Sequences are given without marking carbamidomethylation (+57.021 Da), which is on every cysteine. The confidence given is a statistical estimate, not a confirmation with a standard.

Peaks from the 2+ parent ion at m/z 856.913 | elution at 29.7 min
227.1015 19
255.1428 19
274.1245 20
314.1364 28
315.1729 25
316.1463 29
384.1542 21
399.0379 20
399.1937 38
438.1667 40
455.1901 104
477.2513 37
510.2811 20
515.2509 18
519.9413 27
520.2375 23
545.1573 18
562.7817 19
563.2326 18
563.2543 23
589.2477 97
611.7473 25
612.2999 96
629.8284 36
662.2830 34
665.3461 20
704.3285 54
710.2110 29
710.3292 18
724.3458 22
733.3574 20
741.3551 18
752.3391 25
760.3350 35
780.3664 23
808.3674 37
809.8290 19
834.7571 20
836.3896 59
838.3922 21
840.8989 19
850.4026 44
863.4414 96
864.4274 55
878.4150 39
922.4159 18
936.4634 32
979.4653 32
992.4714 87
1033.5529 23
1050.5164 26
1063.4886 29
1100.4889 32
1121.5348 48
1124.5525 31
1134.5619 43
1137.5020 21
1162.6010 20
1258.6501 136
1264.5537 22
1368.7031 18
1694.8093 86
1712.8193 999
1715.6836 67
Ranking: {"GPNDAPQAVGTEVAQMK": 0.90}
Modifications: none | Formula: C71H117N21O26S | Theoretical neutral mass: 1711.8199 Da | Matched intensity: 19% | Backbone bonds with an ion: 6 of 16 | Protein match: Cell division protein FtsN (ftsN, B8GX61) | Residues: 59-75 | Measured neutral mass: 1711.811 Da
Peak assignments:
mz,ion
1258.6501,y12
455.1901,b5
863.4414,y8
850.4026,b9
438.1667,b5-NH3
477.2513,y4
629.8284,y12++
662.2830,b7-H2O
1033.5529,y10
384.1542,b4
1137.5020,b12
665.3461,y13++

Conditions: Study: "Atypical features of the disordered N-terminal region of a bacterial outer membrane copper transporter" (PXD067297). The sample was obtained from Caulobacter vibrioides NA1000. Recorded for this sample: strain: NA1000; medium: PYE. Cleavage enzyme: trypsin. The spectra were recorded on timsTOF Pro.